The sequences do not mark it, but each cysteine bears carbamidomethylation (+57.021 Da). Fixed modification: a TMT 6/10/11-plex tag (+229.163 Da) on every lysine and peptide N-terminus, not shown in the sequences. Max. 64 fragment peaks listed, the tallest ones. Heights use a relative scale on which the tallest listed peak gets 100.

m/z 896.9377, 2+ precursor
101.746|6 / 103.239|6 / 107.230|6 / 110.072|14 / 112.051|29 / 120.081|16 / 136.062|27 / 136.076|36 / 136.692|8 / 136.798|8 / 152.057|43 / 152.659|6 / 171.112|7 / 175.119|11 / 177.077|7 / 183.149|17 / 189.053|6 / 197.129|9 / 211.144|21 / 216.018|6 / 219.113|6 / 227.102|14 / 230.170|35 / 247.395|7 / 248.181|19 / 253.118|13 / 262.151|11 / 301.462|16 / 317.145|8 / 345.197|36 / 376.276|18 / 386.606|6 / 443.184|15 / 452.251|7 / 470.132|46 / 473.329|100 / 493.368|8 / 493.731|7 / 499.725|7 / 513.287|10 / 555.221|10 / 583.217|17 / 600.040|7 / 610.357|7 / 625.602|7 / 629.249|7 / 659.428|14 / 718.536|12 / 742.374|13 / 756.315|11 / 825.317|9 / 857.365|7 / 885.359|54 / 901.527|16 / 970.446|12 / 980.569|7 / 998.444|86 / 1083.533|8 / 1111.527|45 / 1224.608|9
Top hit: DPAY[Phospho]ELLITGGTYA
How sure: firm, 99%
Next best: n/a
Mods: phosphorylation on Y4 | Formula: C76[13C]4H123N15[15N]O28P | Calculated mass: 1791.8535 Da | Matched intensity: 36% | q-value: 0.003 | Organism: Homo sapiens
Peak assignments:
253.118: y2
345.197: b1
513.287: b3
756.315: b4
885.359: b5
998.444: b6
1111.527: b7
1224.608: b8
857.365: a5
970.446: a6
1083.533: a7
317.145: internal-TGGT
136.076: Imm-Y
230.170: cleaved tag

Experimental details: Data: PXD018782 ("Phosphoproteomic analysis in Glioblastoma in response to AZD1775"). The biological source of the sample is Homo sapiens. Proteins were cut into peptides with trypsin. Fragmentation method: HCD.